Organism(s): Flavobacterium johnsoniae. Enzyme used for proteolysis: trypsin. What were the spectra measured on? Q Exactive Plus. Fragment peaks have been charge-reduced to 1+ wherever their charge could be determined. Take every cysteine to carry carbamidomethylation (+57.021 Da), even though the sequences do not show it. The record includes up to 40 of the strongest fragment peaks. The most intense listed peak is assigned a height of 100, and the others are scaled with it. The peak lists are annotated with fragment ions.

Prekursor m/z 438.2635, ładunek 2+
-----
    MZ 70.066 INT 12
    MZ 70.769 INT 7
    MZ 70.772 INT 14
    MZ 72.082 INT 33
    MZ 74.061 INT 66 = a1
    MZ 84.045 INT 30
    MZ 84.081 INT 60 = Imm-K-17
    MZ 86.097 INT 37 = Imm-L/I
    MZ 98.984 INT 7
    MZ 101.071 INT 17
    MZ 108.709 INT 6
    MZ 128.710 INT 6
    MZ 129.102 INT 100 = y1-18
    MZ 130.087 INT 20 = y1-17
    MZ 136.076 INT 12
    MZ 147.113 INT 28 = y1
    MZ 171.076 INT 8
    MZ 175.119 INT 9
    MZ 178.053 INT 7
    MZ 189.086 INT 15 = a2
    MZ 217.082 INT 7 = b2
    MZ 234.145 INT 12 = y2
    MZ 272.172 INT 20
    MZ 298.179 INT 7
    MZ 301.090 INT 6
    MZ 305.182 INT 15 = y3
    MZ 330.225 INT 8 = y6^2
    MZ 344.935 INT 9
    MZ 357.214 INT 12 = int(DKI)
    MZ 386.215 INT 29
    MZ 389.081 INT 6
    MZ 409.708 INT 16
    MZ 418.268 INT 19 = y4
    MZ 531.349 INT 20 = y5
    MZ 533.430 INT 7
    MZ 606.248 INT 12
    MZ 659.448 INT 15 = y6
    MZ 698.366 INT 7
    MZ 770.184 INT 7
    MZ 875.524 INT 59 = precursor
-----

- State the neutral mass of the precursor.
  Applying (m/z − 1.00728) × 2 yields 874.512 Da.

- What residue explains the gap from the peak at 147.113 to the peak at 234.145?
  A residue mass of 87.032, that of serine (S), matches the observed gap of 87.032.

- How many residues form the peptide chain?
  A total of 8 residues.

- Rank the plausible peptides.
  TDKILASK
Posterior probability: 99%
Runners-up: nothing close

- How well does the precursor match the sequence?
  +0.1 ppm, based on a calculated m/z of 438.2635.

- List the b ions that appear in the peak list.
  b2.

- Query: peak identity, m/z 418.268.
  m/z 418.268 is labelled y4, which refers to the last 4 residues (LASK), charge 1+.

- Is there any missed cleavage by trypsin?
  1 missed: after K3.